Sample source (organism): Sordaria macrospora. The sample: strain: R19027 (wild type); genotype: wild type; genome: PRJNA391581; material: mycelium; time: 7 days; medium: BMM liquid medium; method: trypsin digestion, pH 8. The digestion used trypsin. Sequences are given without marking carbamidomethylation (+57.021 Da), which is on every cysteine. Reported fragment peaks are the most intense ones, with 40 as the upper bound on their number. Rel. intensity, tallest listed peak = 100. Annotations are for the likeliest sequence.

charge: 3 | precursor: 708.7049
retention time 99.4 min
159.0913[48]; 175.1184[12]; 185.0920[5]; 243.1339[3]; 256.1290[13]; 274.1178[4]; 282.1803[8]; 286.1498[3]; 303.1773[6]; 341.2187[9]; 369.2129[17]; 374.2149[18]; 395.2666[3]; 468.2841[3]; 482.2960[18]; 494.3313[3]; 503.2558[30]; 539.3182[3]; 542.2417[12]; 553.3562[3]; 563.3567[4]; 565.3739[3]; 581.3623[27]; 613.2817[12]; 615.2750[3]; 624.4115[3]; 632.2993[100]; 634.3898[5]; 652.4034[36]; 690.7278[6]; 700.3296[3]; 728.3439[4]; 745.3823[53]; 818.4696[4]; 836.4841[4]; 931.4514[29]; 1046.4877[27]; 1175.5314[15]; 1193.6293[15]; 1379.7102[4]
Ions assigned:
y5 632.2993
y6 745.3823
imm. W 159.0913
b7 652.4034
y4 503.2558
y7 931.4514
b6 581.3623
y8 1046.4877
y3 374.2149
b5 482.2960
b4 369.2129
y9 1175.5314
b12 1193.6293
b3 256.1290
int(PSIED) 542.2417
y1 175.1184
a4 341.2187
int(PAI) 282.1803
y2 303.1773
b2 185.0920
b7-H2O 634.3898
b9 836.4841
b6-H2O 563.3567
b13 1379.7102
b9-H2O 818.4696
int(PAILVA) 565.3739
y5-NH3 615.2750
int(PAIL) 395.2666
int(IE) 243.1339
y2-NH3 286.1498
int(PAILV) 494.3313
Rank 1: SPAILVAPSIEDWIEEAQR, almost certain
Mass error: +1.4 ppm
Intensity explained: 93%
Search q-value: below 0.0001
Species: Sordaria macrospora
Neutral mass: 2123.093 Da
Order not fixed by the main ion series: S1-P2, P8-S9